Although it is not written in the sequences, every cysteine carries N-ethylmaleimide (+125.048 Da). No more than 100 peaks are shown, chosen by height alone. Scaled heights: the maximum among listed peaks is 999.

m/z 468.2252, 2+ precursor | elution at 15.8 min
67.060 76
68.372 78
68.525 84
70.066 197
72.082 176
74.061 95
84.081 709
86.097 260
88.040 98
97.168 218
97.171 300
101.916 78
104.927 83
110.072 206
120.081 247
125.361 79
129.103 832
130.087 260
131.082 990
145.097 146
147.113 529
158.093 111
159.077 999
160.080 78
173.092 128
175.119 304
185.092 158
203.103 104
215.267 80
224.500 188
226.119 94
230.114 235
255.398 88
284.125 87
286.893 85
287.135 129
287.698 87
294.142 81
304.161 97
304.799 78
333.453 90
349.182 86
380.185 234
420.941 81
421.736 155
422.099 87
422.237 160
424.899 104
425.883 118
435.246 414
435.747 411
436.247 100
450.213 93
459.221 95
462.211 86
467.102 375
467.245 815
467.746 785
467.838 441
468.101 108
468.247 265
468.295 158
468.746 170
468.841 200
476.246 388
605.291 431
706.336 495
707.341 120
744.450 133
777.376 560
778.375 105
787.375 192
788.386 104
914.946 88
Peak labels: 74.061 immonium T; 131.082 a2; 158.093 y1-NH3; 159.077 b2; 160.080 b2 M+1; 175.119 y1; 230.114 b3; 287.135 y2-NH3; 294.142 y5-H2O++; 304.161 y2; 380.185 y7-H2O++; 459.221 p-H2O++; 476.246 y4; 605.291 y5; 706.336 y6; 707.341 y6 M+1; 777.376 y7; 778.375 y7 M+1
Best hit: SAATEATER, 0.99
PTMs: none | Molecular formula: C36H62N12O17 | Share of listed intensity explained: 32% | Source protein: LD34147p (Dmel\CG5080, Q7K3E2) | Precursor neutral mass: 934.436 Da | Residues whose order the peaks leave open: S1-A2, A6-T7

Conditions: The sample was sourced from Drosophila melanogaster. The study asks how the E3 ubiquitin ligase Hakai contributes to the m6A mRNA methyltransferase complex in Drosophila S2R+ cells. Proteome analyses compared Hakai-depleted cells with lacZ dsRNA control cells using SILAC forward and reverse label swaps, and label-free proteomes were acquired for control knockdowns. Conditions of this sample: strain: S2R+; material: cells; genotype: control knockdown (lacZ dsRNA). Proteins were cut into peptides with trypsin. Acquisition details: instrument Q Exactive Plus, fragmentation HCD.